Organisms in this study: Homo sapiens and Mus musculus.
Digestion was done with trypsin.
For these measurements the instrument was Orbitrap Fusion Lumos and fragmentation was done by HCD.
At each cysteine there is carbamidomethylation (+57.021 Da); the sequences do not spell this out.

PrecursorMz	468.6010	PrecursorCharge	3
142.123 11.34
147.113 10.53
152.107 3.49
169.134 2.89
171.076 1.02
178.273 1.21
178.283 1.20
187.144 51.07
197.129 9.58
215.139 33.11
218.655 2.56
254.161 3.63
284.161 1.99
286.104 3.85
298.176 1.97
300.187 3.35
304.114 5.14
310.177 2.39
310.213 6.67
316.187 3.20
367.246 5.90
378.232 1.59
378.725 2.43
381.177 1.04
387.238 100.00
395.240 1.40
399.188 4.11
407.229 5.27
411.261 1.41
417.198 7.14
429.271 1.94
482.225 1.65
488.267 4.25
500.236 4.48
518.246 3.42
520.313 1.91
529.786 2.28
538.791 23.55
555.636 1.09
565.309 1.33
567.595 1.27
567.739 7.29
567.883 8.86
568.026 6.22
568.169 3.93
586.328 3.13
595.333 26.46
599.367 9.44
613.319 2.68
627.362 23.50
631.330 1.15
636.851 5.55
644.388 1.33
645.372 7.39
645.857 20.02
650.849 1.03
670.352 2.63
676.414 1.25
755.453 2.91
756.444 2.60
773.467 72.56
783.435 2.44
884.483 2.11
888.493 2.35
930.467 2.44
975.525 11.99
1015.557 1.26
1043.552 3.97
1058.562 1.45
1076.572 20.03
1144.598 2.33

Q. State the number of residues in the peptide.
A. It has 12 residues.

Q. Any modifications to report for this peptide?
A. No, there is none to report.

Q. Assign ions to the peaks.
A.
y1 147.113
y2 310.177
y3 407.229
y4 520.313
y5 676.414
y6 773.467
y6²⁺ 387.238
y7 888.493
y8 975.525
y8²⁺ 488.267
y9 1076.572
y9²⁺ 538.791
y10²⁺ 595.333
y11²⁺ 645.857
b2 215.139
b4 429.271
b6 631.330
b8 884.483
y6-NH3 756.444
y6-NH3²⁺ 378.725
y9-H2O 1058.562
y9-H2O²⁺ 529.786
y10-H2O²⁺ 586.328
y11-H2O²⁺ 636.851
b2-H2O 197.129
b3-H2O 310.213
b4-H2O 411.261
b6-H2O 613.319
a2 187.144
int(PR) 254.161
int(TSD-H2O) 286.104
int(TLT-H2O) 298.176
int(TSD) 304.114
int(TLT) 316.187
int(PRL) 367.246
int(LTSD) 417.198
int(PRLPY) 627.362

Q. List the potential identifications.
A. ITLTSDPRLPYK
Est. probability: 0.99

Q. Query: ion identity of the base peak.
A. m/z 387.238 is due to y6²⁺, that is, the last 6 residues (PRLPYK), charge 2+.